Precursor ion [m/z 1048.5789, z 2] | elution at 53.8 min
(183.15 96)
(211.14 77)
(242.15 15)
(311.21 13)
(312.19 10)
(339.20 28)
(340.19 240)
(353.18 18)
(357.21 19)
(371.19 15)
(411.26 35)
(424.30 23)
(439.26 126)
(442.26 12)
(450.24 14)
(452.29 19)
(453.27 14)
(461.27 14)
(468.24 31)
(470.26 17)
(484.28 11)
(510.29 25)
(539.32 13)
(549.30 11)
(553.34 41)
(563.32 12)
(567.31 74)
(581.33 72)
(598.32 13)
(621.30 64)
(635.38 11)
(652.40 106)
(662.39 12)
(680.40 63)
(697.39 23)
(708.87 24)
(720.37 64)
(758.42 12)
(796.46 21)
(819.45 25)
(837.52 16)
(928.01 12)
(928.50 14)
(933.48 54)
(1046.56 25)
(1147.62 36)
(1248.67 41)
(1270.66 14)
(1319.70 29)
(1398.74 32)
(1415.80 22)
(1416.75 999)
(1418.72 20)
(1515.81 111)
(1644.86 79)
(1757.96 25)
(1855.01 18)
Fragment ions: 461.27 = y5, 621.30 = y6 +C[Carbamidomethyl], 720.37 = y7 +V, 819.45 = y8 +V, 933.48 = y9 +N, 1046.56 = y10 +I, 1147.62 = y11 +T, 1248.67 = y12 +T, 1319.70 = y13 +A, 1416.75 = y14 +P, 708.87 = y14^2+, 1515.81 = y15 +V, 758.42 = y15^2+, 1644.86 = y16 +E, 1757.96 = y17 +I, 1855.01 = y18 +P, 928.01 = y18^2+, 242.15 = b3 +AGL, 339.20 = b4 +P, 452.29 = b5 +I, 581.33 = b6 +E, 680.40 = b7 +V, 1398.74 = y14-H2O, 563.32 = b6-H2O, 662.39 = b7-H2O, 311.21 = a4, 424.30 = a5, 553.34 = a6, 652.40 = a7, 183.15 = LP-CO internal, 211.14 = LP internal, 340.19 = PIE internal, 371.19 = PATT internal, 439.26 = PIEV internal, 453.27 = LPIE internal, 484.28 = PATTI internal, 598.32 = PATTIN internal
Ranking:
1) AGLPIEVPATTINVVC[Carbamidomethyl]GSGLK (prob. 0.99)
Calculated mass: 2095.1347 Da
Precursor mass error: +4.1 ppm
Bond coverage: 14 of 20
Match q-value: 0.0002
Neutral mass: 2095.143 Da
Residues whose order the peaks leave open: A1-L3, G17-K21

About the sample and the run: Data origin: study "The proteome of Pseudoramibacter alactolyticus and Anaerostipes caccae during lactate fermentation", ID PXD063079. Species listed for the study: Anaerostipes caccae and Pseudoramibacter alactolyticus. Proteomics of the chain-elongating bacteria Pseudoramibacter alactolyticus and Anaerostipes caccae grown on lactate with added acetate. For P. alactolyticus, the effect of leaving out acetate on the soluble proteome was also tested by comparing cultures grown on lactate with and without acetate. Sample conditions: material: cells; time: mid-exponential phase. Enzyme used for proteolysis: trypsin. Recorded with HCD fragmentation (instrument: Q Exactive).